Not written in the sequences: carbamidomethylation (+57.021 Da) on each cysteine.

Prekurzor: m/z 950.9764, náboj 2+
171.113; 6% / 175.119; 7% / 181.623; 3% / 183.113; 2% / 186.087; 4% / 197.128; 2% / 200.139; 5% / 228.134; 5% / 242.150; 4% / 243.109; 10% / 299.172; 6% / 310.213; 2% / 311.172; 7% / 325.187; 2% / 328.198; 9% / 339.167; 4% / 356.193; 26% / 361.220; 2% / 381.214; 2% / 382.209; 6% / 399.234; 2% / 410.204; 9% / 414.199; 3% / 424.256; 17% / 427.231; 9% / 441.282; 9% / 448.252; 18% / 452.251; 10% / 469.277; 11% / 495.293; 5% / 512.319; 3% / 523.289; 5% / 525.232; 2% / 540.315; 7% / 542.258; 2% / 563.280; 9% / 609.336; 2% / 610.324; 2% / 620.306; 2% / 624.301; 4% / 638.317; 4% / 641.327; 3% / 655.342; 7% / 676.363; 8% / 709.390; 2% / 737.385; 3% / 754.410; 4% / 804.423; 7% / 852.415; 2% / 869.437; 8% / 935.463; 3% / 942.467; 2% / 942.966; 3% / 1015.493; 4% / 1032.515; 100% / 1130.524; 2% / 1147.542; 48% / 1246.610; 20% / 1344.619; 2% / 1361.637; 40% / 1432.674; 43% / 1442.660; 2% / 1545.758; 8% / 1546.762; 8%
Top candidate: IGANLADVDPMQLDSSVR, 99%
Modified residues: none | Molecular formula: C79H133N23O29S | Calculated monoisotopic mass: 1899.9360 Da | Share of listed intensity explained: 85% | Cleavages seen: 15 of 17 | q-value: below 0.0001
Ion assignments: 171.113 (b_2), 175.119 (y_1), 186.087 (int AN), 200.139 (int NL-CO), 228.134 (int NL), 242.150 (b_3), 243.109 (int GAN), 299.172 (int ANL), 328.198 (a_4), 339.167 (b_4-NH3), 356.193 (b_4), 361.220 (y_3), 414.199 (int NLAD), 441.282 (a_5), 448.252 (y_4), 452.251 (b_5-NH3), 469.277 (b_5), 512.319 (a_6), 523.289 (b_6-NH3), 540.315 (b_6), 563.280 (y_5), 638.317 (b_7-NH3), 655.342 (b_7), 676.363 (y_6), 737.385 (b_8-NH3), 754.410 (b_8), 804.423 (y_7), 852.415 (b_9-NH3), 869.437 (b_9), 935.463 (y_8), 942.467 (p-NH3²⁺), 942.966 (p-NH3²⁺ iso1), 1015.493 (y_9-NH3), 1032.515 (y_9), 1130.524 (y_10-NH3), 1147.542 (y_10), 1246.610 (y_11), 1344.619 (y_12-NH3), 1361.637 (y_12), 1432.674 (y_13), 1545.758 (y_14), 1546.762 (y_14 iso1)

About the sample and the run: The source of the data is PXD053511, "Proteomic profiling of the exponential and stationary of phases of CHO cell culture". organism=Cricetulus griseus. Recorded for this sample: strain: CHO-K1GS (non-antibody producing); material: cell pellet; medium: CD FortiCHO with 4 mM L-glutamine; treatment: cycloheximide before harvest; dose: 100 µg/ml for 5 min; time: 96 h (exponential phase). The sample was digested using trypsin. MS instrument: Orbitrap Eclipse | fragmentation: HCD.